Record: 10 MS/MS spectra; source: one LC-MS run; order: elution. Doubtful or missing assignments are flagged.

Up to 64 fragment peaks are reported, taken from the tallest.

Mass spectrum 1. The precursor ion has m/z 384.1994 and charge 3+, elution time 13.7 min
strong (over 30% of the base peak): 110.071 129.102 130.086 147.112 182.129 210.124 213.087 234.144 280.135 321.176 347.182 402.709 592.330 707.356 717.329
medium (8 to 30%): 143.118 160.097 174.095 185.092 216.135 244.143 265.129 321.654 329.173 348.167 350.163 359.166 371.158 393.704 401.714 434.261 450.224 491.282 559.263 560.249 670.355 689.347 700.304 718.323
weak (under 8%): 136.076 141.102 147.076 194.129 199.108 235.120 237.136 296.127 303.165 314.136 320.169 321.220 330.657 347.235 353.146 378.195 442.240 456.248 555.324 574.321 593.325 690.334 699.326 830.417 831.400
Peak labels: none made
Possible peptides: unassigned

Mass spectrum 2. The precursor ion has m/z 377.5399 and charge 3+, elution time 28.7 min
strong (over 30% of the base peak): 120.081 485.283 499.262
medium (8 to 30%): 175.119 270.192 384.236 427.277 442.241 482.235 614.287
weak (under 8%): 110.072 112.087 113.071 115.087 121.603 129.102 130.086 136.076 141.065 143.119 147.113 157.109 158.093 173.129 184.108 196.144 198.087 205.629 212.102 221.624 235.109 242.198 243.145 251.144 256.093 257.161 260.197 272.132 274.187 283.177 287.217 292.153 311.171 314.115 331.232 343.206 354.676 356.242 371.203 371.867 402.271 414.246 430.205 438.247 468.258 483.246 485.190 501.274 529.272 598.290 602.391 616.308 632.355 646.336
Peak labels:
112.087	Imm-R-NH3
113.071	AS(-h2o)-CO internal
120.081	Imm-F
141.065	AS(-h2o) internal
157.109	y1-H2O
158.093	y1-NH3
175.119	y1
184.108	b3-NH3^2+
212.102	AS(-h2o)A internal
242.198	a2
243.145	y5^2+
257.161	y2-NH3
270.192	b2
274.187	y2
311.171	AS(-h2o)AV internal
356.242	a3
371.867	precursor-NH3^3+
384.236	b3
414.246	y4
468.258	y5-NH3
482.235	b4-NH3
485.283	y5
499.262	b4
632.355	y6
646.336	b5
Possible peptides:
* RLNDFAS(-h2o)AVR 85%

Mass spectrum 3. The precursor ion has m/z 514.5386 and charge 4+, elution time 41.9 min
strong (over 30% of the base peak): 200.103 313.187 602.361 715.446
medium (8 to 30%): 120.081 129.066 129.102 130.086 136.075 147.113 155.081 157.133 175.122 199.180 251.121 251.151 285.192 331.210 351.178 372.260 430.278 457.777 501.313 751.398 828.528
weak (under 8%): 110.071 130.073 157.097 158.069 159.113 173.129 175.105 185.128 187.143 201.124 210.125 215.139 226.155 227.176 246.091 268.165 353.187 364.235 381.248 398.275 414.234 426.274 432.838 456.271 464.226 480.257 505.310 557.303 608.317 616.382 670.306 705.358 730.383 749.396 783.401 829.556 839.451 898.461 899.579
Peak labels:
110.071	Imm-H
120.081	Imm-F
129.102	y1-H2O
130.086	y1-NH3
147.113	y1
251.151	b2
364.235	b3
372.260	y3
557.303	y10^2+
616.382	y5
Possible peptides:
* LHIIEVGT(-h2o)PPTGNQPFPKK 25%
* LHIIE(-h2o)VGTPPTGNQPFPKK 10%
The fragments leave the site open.

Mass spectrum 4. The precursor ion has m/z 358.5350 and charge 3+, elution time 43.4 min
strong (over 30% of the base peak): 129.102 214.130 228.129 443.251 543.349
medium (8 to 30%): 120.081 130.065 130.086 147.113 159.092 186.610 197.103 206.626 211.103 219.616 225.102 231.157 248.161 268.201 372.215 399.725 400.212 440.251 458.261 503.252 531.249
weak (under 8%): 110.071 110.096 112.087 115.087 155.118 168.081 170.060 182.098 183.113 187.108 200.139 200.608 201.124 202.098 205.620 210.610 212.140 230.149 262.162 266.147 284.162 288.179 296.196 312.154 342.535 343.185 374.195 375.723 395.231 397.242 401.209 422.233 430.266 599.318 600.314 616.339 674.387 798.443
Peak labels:
112.087	Imm-R-NH3
129.102	y1-H2O
130.086	y1-NH3
147.113	y1
159.092	Imm-W
197.103	b2-NH3
200.608	b3^2+
214.130	b2
230.149	y2-H2O
248.161	y2
284.162	S(-h2o)LT internal
296.196	LS(-h2o)L internal
372.215	a3
397.242	LS(-h2o)LT internal
400.212	b3
430.266	y4
503.252	a4
531.249	b4
543.349	y5
674.387	y6
Possible peptides:
* GRWMLS(-h2o)LTK 50%
* GRWMLSLT(-h2o)K 35%
The fragments leave the site open.

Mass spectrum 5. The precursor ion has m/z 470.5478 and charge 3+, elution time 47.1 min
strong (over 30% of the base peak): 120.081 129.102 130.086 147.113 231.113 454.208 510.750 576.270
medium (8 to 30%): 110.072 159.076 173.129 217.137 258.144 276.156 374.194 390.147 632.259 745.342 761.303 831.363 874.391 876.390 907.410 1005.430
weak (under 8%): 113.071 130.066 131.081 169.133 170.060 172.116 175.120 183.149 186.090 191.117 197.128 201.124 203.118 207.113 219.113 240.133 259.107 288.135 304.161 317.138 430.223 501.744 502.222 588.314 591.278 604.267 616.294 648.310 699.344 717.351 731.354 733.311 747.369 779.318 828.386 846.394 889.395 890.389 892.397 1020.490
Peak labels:
120.081	Imm-F
129.102	y1-H2O
130.066	y2-NH3^2+
130.086	y1-NH3
147.113	y1
231.113	a2
258.144	y2-H2O
259.107	b2
276.156	y2
317.138	C(cam)R internal
374.194	y5^2+
390.147	b3
430.223	LC(cam)R internal
454.208	y6^2+
501.744	y7-H2O^2+
510.750	y7^2+
576.270	y8^2+
591.278	y4
632.259	b9^2+
747.369	y5
889.395	y6-H2O
890.389	y6-NH3
907.410	y6
1005.430	b7
1020.490	y7
Possible peptides:
* (pyro)-EFMLC(cam)RWEEK 75%

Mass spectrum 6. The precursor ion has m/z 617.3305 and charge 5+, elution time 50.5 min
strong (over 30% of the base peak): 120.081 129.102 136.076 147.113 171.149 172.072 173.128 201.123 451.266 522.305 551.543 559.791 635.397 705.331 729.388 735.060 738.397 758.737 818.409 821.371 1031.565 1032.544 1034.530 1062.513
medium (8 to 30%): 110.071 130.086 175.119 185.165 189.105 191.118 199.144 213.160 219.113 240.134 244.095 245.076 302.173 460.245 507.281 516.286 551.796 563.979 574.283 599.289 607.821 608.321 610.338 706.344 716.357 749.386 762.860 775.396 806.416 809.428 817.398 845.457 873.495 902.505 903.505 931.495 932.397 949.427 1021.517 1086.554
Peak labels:
110.071	Imm-H
136.076	Imm-Y
175.119	y1
451.266	y3
522.305	y4
563.979	b15^3+
610.338	b11^2+
635.397	y5
735.060	b20^3+
738.397	y6
758.737	b21^3+
806.416	y15-H2O^2+
809.428	y7
845.457	b15^2+
Possible peptides:
* NSKPIHTTILNPHVHVIGEDAACIAYIR 90%

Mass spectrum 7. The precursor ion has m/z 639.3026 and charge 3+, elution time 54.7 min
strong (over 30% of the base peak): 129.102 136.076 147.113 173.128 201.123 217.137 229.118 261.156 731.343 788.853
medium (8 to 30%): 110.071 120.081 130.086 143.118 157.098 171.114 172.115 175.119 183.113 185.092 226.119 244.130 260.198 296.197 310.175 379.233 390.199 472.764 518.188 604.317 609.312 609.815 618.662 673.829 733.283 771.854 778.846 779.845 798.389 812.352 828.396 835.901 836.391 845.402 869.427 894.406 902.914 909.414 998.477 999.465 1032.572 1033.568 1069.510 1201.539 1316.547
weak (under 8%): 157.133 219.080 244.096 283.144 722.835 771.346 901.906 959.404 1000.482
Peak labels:
129.102	y1-H2O
130.086	y1-NH3
147.113	y1
201.123	a2
229.118	b2
244.130	y2-NH3
261.156	y2
390.199	y3
472.764	y8^2+
609.312	y11^2+
609.815	y11^2+ isotope
673.829	y12^2+
778.846	y14-H2O^2+
828.396	b15^2+
835.901	y15-NH3^2+
901.906	y16^2+
Possible peptides:
* LDLMD(-h2o)EGTDARDVLENK 35%
* LD(-h2o)LMDEGTDARDVLENK 5%
The fragments leave the site open.

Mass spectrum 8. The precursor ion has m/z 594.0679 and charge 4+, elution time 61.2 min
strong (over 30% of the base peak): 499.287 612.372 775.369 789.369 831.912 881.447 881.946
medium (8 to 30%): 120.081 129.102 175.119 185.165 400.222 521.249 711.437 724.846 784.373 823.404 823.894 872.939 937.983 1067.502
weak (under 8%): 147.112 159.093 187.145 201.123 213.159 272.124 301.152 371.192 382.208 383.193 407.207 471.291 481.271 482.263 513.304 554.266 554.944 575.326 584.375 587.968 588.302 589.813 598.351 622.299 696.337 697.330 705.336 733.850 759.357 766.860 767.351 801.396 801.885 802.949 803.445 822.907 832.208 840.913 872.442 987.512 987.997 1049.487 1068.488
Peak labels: none made
Possible peptides: no reliable match

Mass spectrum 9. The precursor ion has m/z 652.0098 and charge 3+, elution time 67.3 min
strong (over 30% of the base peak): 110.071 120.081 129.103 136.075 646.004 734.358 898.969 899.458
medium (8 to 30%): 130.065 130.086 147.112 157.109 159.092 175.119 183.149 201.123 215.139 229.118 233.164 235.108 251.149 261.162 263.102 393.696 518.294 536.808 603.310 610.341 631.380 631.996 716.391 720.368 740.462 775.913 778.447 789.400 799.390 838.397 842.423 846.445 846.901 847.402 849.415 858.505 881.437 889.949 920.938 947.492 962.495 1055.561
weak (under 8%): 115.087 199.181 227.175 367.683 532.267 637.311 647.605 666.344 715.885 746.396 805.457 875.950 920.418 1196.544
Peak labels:
120.081	Imm-F
157.109	y1-H2O
159.092	Imm-W
175.119	y1
367.683	y6^2+
536.808	b8^2+
610.341	b9^2+
637.311	y5
646.004	precursor-NH3^3+
715.885	b11^2+
716.391	b11^2+ isotope
734.358	y6
740.462	b6-NH3
842.423	y13^2+
846.445	b13^2+
881.437	y7
889.949	b14^2+
898.969	y14^2+
1055.561	b8-NH3
1196.544	y9
Possible peptides:
* RIAFLRWEFPNFNSR via the M+1 peak 50%
* RLAFLRWEFPNFNSR via the M+1 peak 50%
I/L variants: identical fragment masses.

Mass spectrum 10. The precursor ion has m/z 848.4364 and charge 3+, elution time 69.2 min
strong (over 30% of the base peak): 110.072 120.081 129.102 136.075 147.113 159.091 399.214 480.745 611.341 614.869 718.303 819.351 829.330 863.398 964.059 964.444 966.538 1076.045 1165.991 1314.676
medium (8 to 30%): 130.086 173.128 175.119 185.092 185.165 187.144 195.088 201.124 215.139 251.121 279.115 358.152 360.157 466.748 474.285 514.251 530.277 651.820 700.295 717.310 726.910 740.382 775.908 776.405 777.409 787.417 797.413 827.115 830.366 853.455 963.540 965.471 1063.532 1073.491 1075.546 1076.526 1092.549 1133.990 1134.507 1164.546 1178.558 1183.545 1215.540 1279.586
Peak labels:
136.075	Imm-Y
175.119	y1
514.251	PSITD internal
740.382	b6
853.455	b7
863.398	y7
964.444	y8
966.538	b8
1063.532	y9
1075.546	b19-H2O^2+
1076.045	b19-NH3^2+
1178.558	y10
1279.586	y11
Possible peptides:
* IYRGYSLLPSITDVTMENNLSR via the M+1 peak 90%

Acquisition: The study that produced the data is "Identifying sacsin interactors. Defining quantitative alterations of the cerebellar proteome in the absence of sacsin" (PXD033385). Species listed for the study: Homo sapiens and Mus musculus. Protease: trypsin. The experiment used HCD for fragmentation.